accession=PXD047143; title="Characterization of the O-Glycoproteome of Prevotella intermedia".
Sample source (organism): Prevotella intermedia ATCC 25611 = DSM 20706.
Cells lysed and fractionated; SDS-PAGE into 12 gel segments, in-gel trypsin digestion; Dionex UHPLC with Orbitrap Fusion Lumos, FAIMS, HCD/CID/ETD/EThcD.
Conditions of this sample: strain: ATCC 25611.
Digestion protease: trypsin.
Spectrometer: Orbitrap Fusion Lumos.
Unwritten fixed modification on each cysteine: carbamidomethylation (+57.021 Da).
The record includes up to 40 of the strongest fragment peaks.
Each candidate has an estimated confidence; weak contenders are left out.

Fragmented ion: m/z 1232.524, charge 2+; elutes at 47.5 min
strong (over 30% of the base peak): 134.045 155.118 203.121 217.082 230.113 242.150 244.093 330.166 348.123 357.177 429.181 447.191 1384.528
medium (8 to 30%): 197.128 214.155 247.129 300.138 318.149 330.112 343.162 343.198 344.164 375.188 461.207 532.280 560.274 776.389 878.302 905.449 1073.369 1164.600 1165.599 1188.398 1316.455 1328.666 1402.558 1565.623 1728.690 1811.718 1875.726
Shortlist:
1. VMSELQDMDESHYYM(ox)ITQLD, probability 99%
Elemental formula: C104H158N24O39S3; Calculated mass: 2463.0280 Da; Explained intensity: 74%; Cleavages seen: 10 of 19; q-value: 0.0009
Marked peaks: 134.045 (y1); 203.121 (a2); 214.155 (int(LQ-CO)); 217.082 (int(SE)); 230.113 (int(TQ)); 242.150 (int(LQ)); 244.093 (int(QD)); 247.129 (y2); 300.138 (b3-H2O); 318.149 (b3); 330.112 (int(MSE-H2O)); 330.166 (int(SEL)); 343.198 (int(ITQ)); 348.123 (int(MSE)); 357.177 (y3-H2O); 375.188 (y3); 429.181 (b4-H2O); 447.191 (b4); 461.207 (int(MSEL)); 532.280 (a5); 560.274 (b5); 1402.558 (b12); 1565.623 (b13); 1728.690 (b14); 1811.718 (b15-CH4SO); 1875.726 (b15)